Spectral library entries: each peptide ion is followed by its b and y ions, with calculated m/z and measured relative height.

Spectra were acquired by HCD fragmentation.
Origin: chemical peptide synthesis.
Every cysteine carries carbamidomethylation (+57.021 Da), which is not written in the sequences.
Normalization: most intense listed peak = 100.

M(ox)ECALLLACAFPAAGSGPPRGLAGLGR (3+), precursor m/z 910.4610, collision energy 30
175.119 9 y1
232.140 2 y2
277.085 11 b2
437.116 17 b3
497.301 2 y10++
508.153 20 b4
597.839 3 y13++
621.237 17 b5
633.357 2 y14++
717.402 34 y16++
734.321 14 b6
790.936 19 y17++
826.455 23 y18++
847.405 5 b7
906.470 57 y19++
918.442 5 b8
941.989 100 y20++
993.595 2 y10
998.531 83 y21++
1055.073 55 y22++
1111.615 22 y23++
1147.134 14 y24++
1227.149 9 y25++

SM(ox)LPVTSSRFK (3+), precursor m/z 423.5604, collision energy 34
147.113 12 y1
235.075 44 b2
294.181 9 y2
312.677 4 y5++
348.159 12 b3
363.201 6 y6++
412.735 3 y7++
445.212 4 b4
450.282 2 y3
461.261 40 y8++
517.803 7 y9++
537.314 14 y4
544.280 2 b5
624.346 40 y5
725.394 100 y6
824.462 35 y7
921.515 16 y8

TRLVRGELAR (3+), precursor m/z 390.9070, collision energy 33
175.119 42 y1
180.124 1 y3++
186.124 1 b3++
246.156 17 y2
258.156 16 b2
313.708 14 b5++
342.219 6 b6++
351.206 8 y6++
359.240 35 y3
371.240 31 b3
400.741 26 y7++
406.741 47 b7++
457.283 100 y8++
463.283 24 b8++
470.309 15 b4
488.283 9 y4
498.801 16 b9++
545.304 42 y5

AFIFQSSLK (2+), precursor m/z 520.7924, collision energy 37
147.113 15 y1
219.113 59 b2
260.197 11 y2
332.197 4 b3
347.229 18 y3
434.261 43 y4
562.320 25 y5
709.388 100 y6
822.472 53 y7
969.540 3 y8

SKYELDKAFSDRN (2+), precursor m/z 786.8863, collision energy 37
133.061 3 y1
216.134 77 b2
289.162 56 y2
379.198 54 b3
404.189 11 y3
419.214 8 y7++
476.728 6 y8++
491.221 23 y4
508.240 24 b4
533.270 9 y9++
597.791 8 y10++
638.289 53 y5
679.323 18 y11++
709.326 81 y6
720.859 3 b12++
736.351 9 b6
743.370 7 y12++
837.421 100 y7
864.446 5 b7
952.448 73 y8
1065.532 56 y9
1194.575 49 y10
1357.638 41 y11

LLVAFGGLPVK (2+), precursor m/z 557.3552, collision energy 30
147.113 27 y1
227.175 90 b2
326.244 22 b3
343.234 49 y3
359.218 7 y7++
397.281 8 b4
444.271 6 y9++
513.340 6 y5
570.361 32 y6
717.429 60 y7
788.466 82 y8
887.535 100 y9
1000.619 9 y10

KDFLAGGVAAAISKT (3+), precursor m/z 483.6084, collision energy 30
120.066 19 y1
224.642 3 y4++
244.129 6 b2
248.160 20 y2
260.160 5 y5++
288.163 3 b5++
295.679 2 y6++
316.674 8 b6++
331.198 3 y7++
335.193 49 y3
345.184 6 b7++
391.198 3 b3
394.719 6 b8++
448.277 43 y4
465.756 2 b10++
504.282 11 b4
519.314 61 y5
575.319 13 b5
590.351 45 y6
632.340 9 b6
661.388 46 y7
689.362 100 b7
788.430 66 b8
859.467 34 b9
930.504 13 b10
1001.541 10 b11
1114.625 3 b12
1201.658 2 b13

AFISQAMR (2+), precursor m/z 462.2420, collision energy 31
175.119 9 y1
219.113 34 b2
306.159 3 y2
332.197 1 b3
377.197 7 y3
505.255 15 y4
592.287 100 y5
705.371 83 y6
852.440 4 y7

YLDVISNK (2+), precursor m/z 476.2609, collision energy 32
147.113 5 y1
261.156 18 y2
277.155 20 b2
348.188 49 y3
392.182 18 b3
461.272 31 y4
491.250 2 b4
560.340 20 y5
675.367 100 y6
788.451 25 y7

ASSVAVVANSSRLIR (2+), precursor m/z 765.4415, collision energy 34
159.076 10 b2
175.119 100 y1
246.108 15 b3
288.203 9 y2
345.177 30 b4
401.287 11 y3
416.214 35 b5
423.251 2 y7++
458.770 5 y8++
508.304 11 y9++
515.282 15 b6
557.838 9 y10++
593.357 17 y11++
614.351 4 b7
642.891 16 y12++
644.420 5 y5
686.407 19 y13++
729.923 14 y14++
731.452 7 y6
845.495 8 y7
916.532 24 y8
1015.601 26 y9
1114.669 18 y10
1129.596 8 b12
1185.706 19 y11
1242.680 6 b13
1355.764 20 b14